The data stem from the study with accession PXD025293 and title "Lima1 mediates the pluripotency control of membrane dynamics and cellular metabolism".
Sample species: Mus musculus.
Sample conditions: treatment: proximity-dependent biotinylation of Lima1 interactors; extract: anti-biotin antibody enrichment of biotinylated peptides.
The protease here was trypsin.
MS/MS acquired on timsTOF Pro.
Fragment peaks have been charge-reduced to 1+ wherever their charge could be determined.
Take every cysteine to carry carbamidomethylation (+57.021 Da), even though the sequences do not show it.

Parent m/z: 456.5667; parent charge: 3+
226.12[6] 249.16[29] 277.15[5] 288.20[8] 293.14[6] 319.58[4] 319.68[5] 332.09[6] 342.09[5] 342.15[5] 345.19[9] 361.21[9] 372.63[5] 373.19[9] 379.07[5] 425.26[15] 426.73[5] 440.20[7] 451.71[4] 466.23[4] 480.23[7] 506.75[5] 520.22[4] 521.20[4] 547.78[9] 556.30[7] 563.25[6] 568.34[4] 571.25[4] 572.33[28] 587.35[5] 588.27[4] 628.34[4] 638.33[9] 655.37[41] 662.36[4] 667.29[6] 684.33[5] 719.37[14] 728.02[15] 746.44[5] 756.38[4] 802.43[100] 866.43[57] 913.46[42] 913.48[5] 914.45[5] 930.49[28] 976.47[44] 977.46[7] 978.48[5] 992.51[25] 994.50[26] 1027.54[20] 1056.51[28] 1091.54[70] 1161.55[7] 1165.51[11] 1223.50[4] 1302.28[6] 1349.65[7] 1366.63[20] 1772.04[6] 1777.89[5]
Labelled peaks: y2+ = 288.20; y3+ = 425.26; y4+ = 572.33; y5+ = 719.37; y6+ = 866.43; y7+ = 994.50; y8+ = 1091.54; b2+ = 277.15; y5-CH4SO+ = 655.37; y6-CH4SO+ = 802.43; y7-CH4SO+ = 930.49; y7-NH3+ = 977.46; y8-CH4SO+ = 1027.54; a2+ = 249.16; PQF internal = 373.19; PQFM[Oxidation] internal = 520.22; PQFM[Oxidation]F internal = 667.29
Top candidate: LYPQFM[Oxidation]FHLR, 99%
Mods: oxidation on M6
Precursor mass error: -5.4 ppm
Matched intensity: 54%
Bond coverage: 7 of 9
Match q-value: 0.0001
Observed mass: 1366.678 Da
Specificity: one end was not made by the enzyme
Residues the ladder does not order: L1-Y2, L9-R10